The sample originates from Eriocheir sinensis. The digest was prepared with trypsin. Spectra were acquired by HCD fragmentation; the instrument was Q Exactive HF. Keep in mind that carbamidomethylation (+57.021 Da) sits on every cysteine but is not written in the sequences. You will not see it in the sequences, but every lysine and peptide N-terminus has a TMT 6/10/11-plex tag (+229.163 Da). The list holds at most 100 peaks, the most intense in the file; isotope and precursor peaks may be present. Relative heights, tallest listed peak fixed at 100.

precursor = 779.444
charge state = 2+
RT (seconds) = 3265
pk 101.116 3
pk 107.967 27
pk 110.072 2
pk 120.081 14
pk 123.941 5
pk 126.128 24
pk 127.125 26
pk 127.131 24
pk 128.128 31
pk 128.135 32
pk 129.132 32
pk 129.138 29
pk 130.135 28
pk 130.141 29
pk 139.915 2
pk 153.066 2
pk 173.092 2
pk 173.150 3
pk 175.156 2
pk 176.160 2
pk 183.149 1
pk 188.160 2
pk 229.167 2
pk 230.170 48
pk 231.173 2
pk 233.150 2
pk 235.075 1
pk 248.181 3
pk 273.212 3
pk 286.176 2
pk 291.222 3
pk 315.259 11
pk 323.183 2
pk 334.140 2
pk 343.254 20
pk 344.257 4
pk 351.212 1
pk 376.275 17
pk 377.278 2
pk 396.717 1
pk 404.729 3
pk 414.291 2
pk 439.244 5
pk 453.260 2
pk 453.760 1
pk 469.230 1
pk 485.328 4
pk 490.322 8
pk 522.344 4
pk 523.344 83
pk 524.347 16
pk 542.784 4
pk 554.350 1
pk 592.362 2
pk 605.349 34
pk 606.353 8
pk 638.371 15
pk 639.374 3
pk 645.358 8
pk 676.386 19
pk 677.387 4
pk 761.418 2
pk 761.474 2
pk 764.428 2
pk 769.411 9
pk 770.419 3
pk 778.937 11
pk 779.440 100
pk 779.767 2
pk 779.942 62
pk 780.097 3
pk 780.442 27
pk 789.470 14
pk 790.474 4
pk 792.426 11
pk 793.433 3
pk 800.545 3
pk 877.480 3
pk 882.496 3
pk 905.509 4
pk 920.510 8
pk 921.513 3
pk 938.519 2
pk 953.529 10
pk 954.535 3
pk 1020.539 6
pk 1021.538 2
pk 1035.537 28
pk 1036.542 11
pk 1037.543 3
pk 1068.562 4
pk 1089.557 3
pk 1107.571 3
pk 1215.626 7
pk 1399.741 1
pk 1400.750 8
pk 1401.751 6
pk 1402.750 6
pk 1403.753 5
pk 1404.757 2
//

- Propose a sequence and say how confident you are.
  LFDAIMN(deam)FK (very high)

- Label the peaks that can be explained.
  779.440 [p^2], 523.344 [y2], 779.942 [p^2 M+1], 230.170 [cleaved tag], 605.349 [b3], 128.135 [reporter ion], 129.132 [reporter ion], 128.128 [reporter ion], 130.141 [reporter ion], 129.138 [reporter ion], 1035.537 [b7], 130.135 [reporter ion], 780.442 [p^2 M+2], 127.125 [reporter ion], 126.128 [reporter ion], 127.131 [reporter ion], 343.254 [b1], 676.386 [b4], 376.275 [y1], 524.347 [y2 M+1], 638.371 [y3], 789.470 [b5], 120.081 [F immonium], 315.259 [a1], 1036.542 [b7 M+1], 953.529 [y6], 769.411 [y4], 920.510 [b6], 606.353 [b3 M+1], 490.322 [b2], 1215.626 [y8], 344.257 [b1 M+1], 1068.562 [y7], 677.387 [b4 M+1], 790.474 [b5 M+1], 1037.543 [b7 M+2], 770.419 [y4 M+1], 639.374 [y3 M+1], 882.496 [y5], 954.535 [y6 M+1], 921.513 [b6 M+1], 334.140 [internal-FDA], 761.474 [a5], 231.173 [cleaved tag M+1], 377.278 [y1 M+1]

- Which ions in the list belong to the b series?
  b1, b2, b3, b4, b5, b6 and b7.

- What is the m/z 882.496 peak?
  The annotation at m/z 882.496 is y5, which stands for the last 5 residues (IMNFK), charge 1+.

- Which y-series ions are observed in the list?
  y1, y2, y3, y4, y5, y6, y7 and y8.

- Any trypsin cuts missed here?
  No site was missed.